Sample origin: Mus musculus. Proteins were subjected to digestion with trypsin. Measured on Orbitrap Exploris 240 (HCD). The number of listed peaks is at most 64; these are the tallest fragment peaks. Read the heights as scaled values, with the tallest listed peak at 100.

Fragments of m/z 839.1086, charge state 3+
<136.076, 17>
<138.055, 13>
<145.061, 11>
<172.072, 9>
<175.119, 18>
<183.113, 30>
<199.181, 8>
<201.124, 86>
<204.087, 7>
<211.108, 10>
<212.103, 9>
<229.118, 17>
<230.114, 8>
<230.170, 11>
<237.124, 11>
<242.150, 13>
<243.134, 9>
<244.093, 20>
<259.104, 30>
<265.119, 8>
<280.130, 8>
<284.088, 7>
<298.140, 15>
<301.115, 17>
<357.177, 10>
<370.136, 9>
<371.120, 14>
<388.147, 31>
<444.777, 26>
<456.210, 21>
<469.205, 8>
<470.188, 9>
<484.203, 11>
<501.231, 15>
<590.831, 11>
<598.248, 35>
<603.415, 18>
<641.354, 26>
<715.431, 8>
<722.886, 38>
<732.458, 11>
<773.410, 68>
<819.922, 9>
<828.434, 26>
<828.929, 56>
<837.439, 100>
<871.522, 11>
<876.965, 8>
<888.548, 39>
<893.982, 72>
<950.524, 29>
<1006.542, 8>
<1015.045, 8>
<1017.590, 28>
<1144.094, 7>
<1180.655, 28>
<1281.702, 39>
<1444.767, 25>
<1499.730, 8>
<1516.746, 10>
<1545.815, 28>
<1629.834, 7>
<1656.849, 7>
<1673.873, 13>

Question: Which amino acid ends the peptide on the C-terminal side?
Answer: R, that is, arginine.

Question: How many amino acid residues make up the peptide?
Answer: It contains 20 residues.

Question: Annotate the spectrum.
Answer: y1 +R 175.119, y3 +AK(+229.16) 603.415, y4 +E 732.458, y6 +GV 888.548, y6(2+) 444.777, y7 +E 1017.590, y8 +Y 1180.655, y8(2+) 590.831, y9 +T 1281.702, y9(2+) 641.354, y10 +Y 1444.767, y10(2+) 722.886, y11 +T 1545.815, y11(2+) 773.410, y12 +Q 1673.873, y12(2+) 837.439, y13(2+) +I 893.982, y14(2+) +L 950.524, y15(2+) +E 1015.045, y18(2+) +SGN 1144.094, b2 +EV 229.118, y4-17 715.431, y6-17 871.522, y12-17 1656.849, y12-18(2+) 828.434, y12-17(2+) 828.929, b2-18 211.108, b3-18 298.140, b5-18 469.205, b5-17 470.188, b6-18 598.248, a2 201.124, int(SG) 145.061, int(GN) 172.072, int(QT-18) 212.103, int(QT) 230.114, int(TY-28) 237.124, int(IQ) 242.150, int(EL) 243.134, int(NE) 244.093, int(SGN) 259.104, int(TY) 265.119, int(GNE) 301.115, int(NEL) 357.177, int(SGNE) 388.147, imm Y 136.076, whole tag 230.170

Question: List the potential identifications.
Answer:
1. EVSGNELIQTYTYEGVEAK(+229.16)R, 0.99